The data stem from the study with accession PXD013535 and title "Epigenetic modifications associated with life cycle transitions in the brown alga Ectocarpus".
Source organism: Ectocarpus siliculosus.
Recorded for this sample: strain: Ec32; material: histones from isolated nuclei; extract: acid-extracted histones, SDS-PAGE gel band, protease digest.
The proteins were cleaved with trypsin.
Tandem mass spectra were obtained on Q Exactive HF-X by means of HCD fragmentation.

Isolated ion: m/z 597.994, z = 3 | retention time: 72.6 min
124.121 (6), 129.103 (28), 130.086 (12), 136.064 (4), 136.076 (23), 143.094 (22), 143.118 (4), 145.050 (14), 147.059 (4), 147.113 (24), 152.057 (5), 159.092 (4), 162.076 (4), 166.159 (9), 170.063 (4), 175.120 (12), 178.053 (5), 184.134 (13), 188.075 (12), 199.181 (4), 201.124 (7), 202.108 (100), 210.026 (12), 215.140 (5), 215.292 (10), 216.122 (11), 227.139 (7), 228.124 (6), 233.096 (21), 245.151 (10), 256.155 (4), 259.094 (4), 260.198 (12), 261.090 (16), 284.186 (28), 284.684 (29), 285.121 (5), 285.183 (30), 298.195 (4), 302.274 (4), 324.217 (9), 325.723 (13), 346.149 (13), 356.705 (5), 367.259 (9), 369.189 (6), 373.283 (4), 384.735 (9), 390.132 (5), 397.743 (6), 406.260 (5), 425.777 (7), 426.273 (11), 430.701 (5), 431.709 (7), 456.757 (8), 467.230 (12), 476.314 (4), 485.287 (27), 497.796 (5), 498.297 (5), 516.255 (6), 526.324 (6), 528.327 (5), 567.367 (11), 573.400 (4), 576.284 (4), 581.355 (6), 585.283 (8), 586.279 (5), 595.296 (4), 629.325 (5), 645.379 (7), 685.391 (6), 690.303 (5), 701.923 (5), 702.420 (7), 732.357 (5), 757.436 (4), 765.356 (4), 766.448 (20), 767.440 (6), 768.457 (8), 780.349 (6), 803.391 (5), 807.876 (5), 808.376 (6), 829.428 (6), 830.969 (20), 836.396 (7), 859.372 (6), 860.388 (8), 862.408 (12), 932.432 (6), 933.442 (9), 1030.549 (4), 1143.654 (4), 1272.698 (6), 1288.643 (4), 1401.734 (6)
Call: MEELQLFRGDTVLIK
Posterior probability: 99%
Modified residues: none
Molecular formula: C80H134N20O24S
Intensity explained: 20%
Precursor neutral mass: 1790.960 Da
Order taken from the database: L6-D10, T11-V12
Fragment ions:
| m/z | ion |
|---|---|
| 147.113 | y1 +K |
| 260.198 | y2 +I |
| 373.283 | y3 +L |
| 573.400 | y5 +TV |
| 581.355 | y10 2+ |
| 645.379 | y11 2+ +Q |
| 701.923 | y12 2+ +L |
| 766.448 | y13 2+ +E |
| 830.969 | y14 2+ +E |
| 261.090 | b2 +ME |
| 390.132 | b3 +E |
| 129.103 | y1-H2O |
| 130.086 | y1-NH3 |
| 757.436 | y13-H2O 2+ |
| 233.096 | a2 |
| 702.420 | y12 2+ 13C |